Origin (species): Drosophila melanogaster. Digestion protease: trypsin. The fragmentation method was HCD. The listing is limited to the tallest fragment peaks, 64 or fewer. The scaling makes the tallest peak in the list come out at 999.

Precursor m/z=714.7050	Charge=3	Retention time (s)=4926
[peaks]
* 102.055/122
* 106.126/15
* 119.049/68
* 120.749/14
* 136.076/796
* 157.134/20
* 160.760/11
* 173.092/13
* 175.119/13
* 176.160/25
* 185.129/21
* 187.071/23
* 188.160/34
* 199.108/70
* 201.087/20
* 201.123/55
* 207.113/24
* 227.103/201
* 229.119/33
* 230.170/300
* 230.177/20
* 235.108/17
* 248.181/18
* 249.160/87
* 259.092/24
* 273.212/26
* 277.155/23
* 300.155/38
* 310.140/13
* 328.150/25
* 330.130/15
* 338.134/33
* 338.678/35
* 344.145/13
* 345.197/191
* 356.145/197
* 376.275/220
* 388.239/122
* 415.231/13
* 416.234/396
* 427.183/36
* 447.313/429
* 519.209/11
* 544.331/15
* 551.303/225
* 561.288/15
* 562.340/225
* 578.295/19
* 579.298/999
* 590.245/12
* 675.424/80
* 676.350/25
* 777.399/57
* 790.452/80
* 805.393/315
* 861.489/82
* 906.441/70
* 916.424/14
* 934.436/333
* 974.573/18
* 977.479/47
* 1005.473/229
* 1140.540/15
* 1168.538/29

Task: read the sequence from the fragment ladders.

The precursor appears at m/z 714.7050 with charge 3+; its neutral mass is 2141.093 Da.

y series, C-terminal residue first, counted from water plus a proton (19.018):
y1 376.275: +357.257 = K(+229.16)
y2 447.313: +71.038 = A
y3 562.340: +115.027 = D
y4 675.424: +113.084 = L/I
y5 790.452: +115.028 = D
y6 861.489: +71.037 = A
y7 974.573: +113.084 = L/I
Step from the final y ion to the whole peptide (MH+): 1167.53 = a gap (residues unknown)

b ladder as read from the N-terminus, with a proton (1.007) as the base:
b1 345.197: +344.190 = D with the terminal +229.16
b2 416.234: +71.037 = A
b3 579.298: +163.064 = Y
b4 676.350: +97.052 = P
b5 805.393: +129.043 = E
b6 934.436: +129.043 = E
b7 1005.473: +71.037 = A
b8 1168.538: +163.065 = Y

With a calculated mass of 2141.093 Da, (+229.16)-DAYPEEAYIADLDAK(+229.16) is the matched peptide. The ladders do not distinguish L from I.

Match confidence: very high, 99%
Peak annotations: 102.055 [imm(E)]; 136.076 [imm(Y)]; 157.134 [int IA-CO]; 173.092 [int EA-CO]; 185.129 [int IA]; 187.071 [int AD]; 199.108 [int PE-CO]; 201.087 [int EA]; 201.123 [int DL-CO]; 207.113 [int AY-CO]; 227.103 [int PE]; 229.119 [int DL]; 230.170 [whole tag]; 235.108 [int AY]; 249.160 [int YI-CO]; 259.092 [int EE]; 277.155 [int YI]; 300.155 [int IAD]; 330.130 [int EEA]; 338.134 [int PEE-H2O]; 344.145 [int DLD]; 345.197 [b1]; 356.145 [int PEE]; 376.275 [y1]; 388.239 [a2]; 416.234 [b2]; 427.183 [int PEEA]; 447.313 [y2]; 519.209 [int YPEE]; 544.331 [y3-H2O]; 551.303 [a3]; 561.288 [b3-H2O]; 562.340 [y3]; 579.298 [b3]; 590.245 [int PEEAY]; 675.424 [y4]; 676.350 [b4]; 777.399 [a5]; 790.452 [y5]; 805.393 [b5]; 861.489 [y6]; 906.441 [a6]; 916.424 [b6-H2O]; 934.436 [b6]; 974.573 [y7]; 977.479 [a7]; 1005.473 [b7]; 1140.540 [a8]; 1168.538 [b8]